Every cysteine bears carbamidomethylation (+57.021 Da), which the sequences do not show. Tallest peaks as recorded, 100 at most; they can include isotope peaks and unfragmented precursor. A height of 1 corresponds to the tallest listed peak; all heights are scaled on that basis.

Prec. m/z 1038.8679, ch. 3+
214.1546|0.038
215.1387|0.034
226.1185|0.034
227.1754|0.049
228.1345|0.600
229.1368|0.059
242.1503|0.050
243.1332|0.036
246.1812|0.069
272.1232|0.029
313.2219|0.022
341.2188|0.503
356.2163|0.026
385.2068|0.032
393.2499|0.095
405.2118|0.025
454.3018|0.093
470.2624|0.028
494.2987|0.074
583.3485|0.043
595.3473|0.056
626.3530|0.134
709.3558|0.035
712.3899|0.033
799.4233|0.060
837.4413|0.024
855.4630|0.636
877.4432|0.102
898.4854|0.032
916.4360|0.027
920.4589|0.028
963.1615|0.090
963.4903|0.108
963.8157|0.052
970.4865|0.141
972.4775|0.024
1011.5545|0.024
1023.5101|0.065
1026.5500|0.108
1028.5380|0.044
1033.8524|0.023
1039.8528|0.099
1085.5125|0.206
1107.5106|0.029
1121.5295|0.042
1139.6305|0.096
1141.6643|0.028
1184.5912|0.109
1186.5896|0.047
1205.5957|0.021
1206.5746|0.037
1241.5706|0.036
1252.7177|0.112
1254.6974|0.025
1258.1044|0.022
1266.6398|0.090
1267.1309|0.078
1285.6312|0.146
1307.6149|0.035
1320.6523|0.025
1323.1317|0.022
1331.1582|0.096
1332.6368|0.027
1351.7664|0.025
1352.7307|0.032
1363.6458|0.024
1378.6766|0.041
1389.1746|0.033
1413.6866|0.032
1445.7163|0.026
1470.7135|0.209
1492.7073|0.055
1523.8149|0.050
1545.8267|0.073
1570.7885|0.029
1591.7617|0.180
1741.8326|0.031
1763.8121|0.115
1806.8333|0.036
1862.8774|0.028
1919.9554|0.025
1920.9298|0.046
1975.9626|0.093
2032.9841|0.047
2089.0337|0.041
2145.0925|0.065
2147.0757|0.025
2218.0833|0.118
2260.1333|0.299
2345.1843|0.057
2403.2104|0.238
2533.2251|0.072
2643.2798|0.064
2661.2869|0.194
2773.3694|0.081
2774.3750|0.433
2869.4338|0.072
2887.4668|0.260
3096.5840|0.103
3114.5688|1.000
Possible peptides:
  NIILEEGKEILVGDVGQTVDDPYTTFVK with a sodium ion in place of a proton (+21.982 Da) (unlocalised) - 0.90
Precursor neutral mass: 3113.582 Da
Marked peaks:
m/z 855.4630: y7+
m/z 228.1345: b2+
m/z 341.2188: b3+
m/z 2774.3750: y25+
m/z 2260.1333: b21+
m/z 2887.4668: y26+
m/z 2403.2104: y22+
m/z 1470.7135: y13+
m/z 1085.5125: y9+
m/z 2661.2869: y24+
m/z 1285.6312: y11+
m/z 970.4865: y8+
m/z 2218.0833: y20+
m/z 1763.8121: y16+
m/z 1252.7177: b11+
m/z 1184.5912: y10+
m/z 963.4903: y26+++ isotope
m/z 1026.5500: b9+
m/z 1139.6305: b10+
m/z 1331.1582: y24++
m/z 393.2499: y3+
m/z 1975.9626: y18+
m/z 454.3018: b4+
m/z 963.1615: y26+++
m/z 1266.6398: y23++
m/z 1267.1309: y23++ isotope
m/z 494.2987: y4+
m/z 1545.8267: b14+
m/z 2869.4338: b26+
m/z 246.1812: y2+
m/z 2145.0925: b20+
m/z 2643.2798: y24-H2O+
m/z 229.1368: b2+ isotope
m/z 595.3473: y5+
m/z 227.1754: II internal
m/z 583.3485: b5+
m/z 1378.6766: y25-H2O++
m/z 2089.0337: y19+
m/z 243.1332: LE internal
m/z 709.3558: PYTTFV internal
m/z 215.1387: LE-CO internal
m/z 712.3899: b6+
m/z 1413.6866: y12+
m/z 1862.8774: y17+
m/z 356.2163: ILE internal
m/z 1351.7664: b12+
m/z 837.4413: y7-H2O+
m/z 1258.1044: y23-NH3++
m/z 313.2219: a3+

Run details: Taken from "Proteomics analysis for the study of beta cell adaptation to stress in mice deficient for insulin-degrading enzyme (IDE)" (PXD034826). Sample source (organism): Mus musculus. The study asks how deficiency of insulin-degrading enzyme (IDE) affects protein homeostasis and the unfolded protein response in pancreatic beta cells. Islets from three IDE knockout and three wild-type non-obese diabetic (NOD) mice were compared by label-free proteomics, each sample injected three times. Conditions of this sample: strain: NOD; material: pancreatic islets. Enzyme: trypsin. MS used: timsTOF. Fragments with a clear isotope pattern were recalculated as singly charged ions.